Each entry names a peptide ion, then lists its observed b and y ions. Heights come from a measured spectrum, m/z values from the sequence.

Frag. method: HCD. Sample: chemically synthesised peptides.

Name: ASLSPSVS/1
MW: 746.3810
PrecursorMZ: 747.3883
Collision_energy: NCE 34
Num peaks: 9
159.0764 9 b2
205.1183 16 y2
272.1605 10 b3
292.1503 7 y3
359.1925 27 b4
389.2031 100 y4
456.2453 5 b5
476.2351 14 y5
543.2773 4 b6

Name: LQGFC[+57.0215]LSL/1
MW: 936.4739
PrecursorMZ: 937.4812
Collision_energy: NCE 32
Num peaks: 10
219.1339 10 y2
242.1499 98 b2
299.1714 100 b3
332.2180 8 y3
446.2398 32 b4
492.2487 33 y4
606.2704 30 b5
719.3545 14 b6
806.3865 20 b7
824.3971 8 y7

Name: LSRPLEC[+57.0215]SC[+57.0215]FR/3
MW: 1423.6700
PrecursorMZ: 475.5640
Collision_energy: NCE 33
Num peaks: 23
175.1190 17 y1
201.1234 6 b2
241.6126 1 y3++
284.1843 1 b5++
285.1287 1 y4++
322.1874 12 y2
348.7056 4 b6++
357.2245 11 b3
365.1440 3 y5++
428.7209 2 b7++
454.2773 4 b4
482.2180 21 y3
534.7337 4 y8++
567.3613 19 b5
569.2501 41 y4
612.7842 12 y9++
656.3003 100 y10++
696.4039 22 b6
729.2807 33 y5
856.4346 1 b7
858.3233 8 y6
971.4073 1 y7
1068.4601 8 y8

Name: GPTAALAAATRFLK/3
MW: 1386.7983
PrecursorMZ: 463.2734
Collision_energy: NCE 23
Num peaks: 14
147.1128 5 y1
155.0815 29 b2
256.1292 15 b3
327.1663 5 b4
398.2034 3 b5
403.7478 5 y7++
439.2664 14 y8++
495.8084 25 y9++
531.3269 63 y10++
566.8455 74 y11++
617.3693 100 y12++
735.4512 3 y6
806.4883 3 y7
877.5254 3 y8

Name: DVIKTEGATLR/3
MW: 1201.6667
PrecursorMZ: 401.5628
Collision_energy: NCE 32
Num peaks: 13
175.1190 14 y1
195.1290 1 y3++
215.1026 11 b2
288.2030 10 y2
389.2507 22 y3
438.2509 24 y8++
460.2878 6 y4
494.7929 6 y9++
517.3093 30 y5
646.3519 25 y6
743.3934 1 b7
747.3995 100 y7
875.4945 6 y8

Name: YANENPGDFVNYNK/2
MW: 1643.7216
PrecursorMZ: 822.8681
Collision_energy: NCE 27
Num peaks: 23
147.1128 3 y1
235.1077 11 b2
261.1557 10 y2
349.1506 13 b3
424.2191 7 y3
478.1932 11 b4
527.2536 8 y9++
538.2620 19 y4
584.2751 3 y10++
592.2361 13 b5
637.3304 6 y5
705.8179 2 y12++
741.3364 1 y13++
784.3988 10 y6
861.3373 1 b8
899.4258 5 y7
956.4472 10 y8
1053.5000 100 y9
1107.4741 2 b10
1167.5430 24 y10
1296.5854 7 y11
1410.6284 5 y12
1481.6655 1 y13

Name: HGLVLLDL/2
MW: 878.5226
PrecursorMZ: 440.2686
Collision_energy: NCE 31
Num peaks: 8
132.1019 100 y1
195.0876 14 b2
247.1288 57 y2
308.1717 41 b3
407.2401 68 b4
520.3242 96 b5
633.4083 23 b6
748.4352 19 b7

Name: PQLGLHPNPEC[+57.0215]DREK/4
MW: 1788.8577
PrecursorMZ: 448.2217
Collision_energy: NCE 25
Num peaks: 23
147.1128 14 y1
216.6319 14 y3++
226.1186 43 b2
323.6872 29 b6++
339.2027 7 b3
354.1607 14 y5++
382.1732 93 y9+++
427.8595 7 y10+++
429.2350 57 b8++
467.2084 64 y7++
484.5614 21 y12+++
509.3082 21 b5
522.2560 93 y13+++
524.2299 14 y8++
542.2827 7 b10++
548.5914 14 b14+++
564.9423 14 y14+++
572.7562 100 y9++
641.2856 14 y10++
646.3671 36 b6
707.3141 21 y5
726.3384 21 y12++
933.4095 21 y7

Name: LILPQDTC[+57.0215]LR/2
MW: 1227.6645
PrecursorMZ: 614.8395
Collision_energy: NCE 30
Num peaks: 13
175.1190 6 y1
227.1754 58 b2
340.2595 4 b3
396.6871 2 y6++
445.2134 100 y7++
448.2337 2 y3
501.7555 27 y8++
549.2814 8 y4
664.3083 13 y5
792.3669 15 y6
889.4196 96 y7
1002.5037 20 y8
1115.5878 2 y9

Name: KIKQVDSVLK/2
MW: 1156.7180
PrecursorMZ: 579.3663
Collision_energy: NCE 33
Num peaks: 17
147.1128 100 y1
242.1863 30 b2
260.1969 40 y2
356.7213 7 b6++
359.2653 7 y3
446.2973 27 y4
458.7767 40 y8++
561.3243 20 y5
597.4083 10 b5
660.3926 30 y6
712.4352 13 b6
788.4512 37 y7
799.4672 13 b7
898.5356 53 b8
916.5462 100 y8
1011.6197 27 b9
1029.6302 37 y9

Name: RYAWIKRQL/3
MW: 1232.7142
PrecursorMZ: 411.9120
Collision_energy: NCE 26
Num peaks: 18
132.1019 9 y1
272.6819 10 y4++
289.1477 15 b4++
320.1717 3 b2
329.2239 12 y5++
391.2088 35 b3
416.2616 27 y3
422.2636 3 y6++
457.7822 1 y7++
487.7878 8 b7++
539.3138 3 y8++
544.3566 100 y4
551.8171 6 b8++
577.2881 81 b4
657.4406 29 y5
690.3722 13 b5
843.5200 2 y6
914.5571 1 y7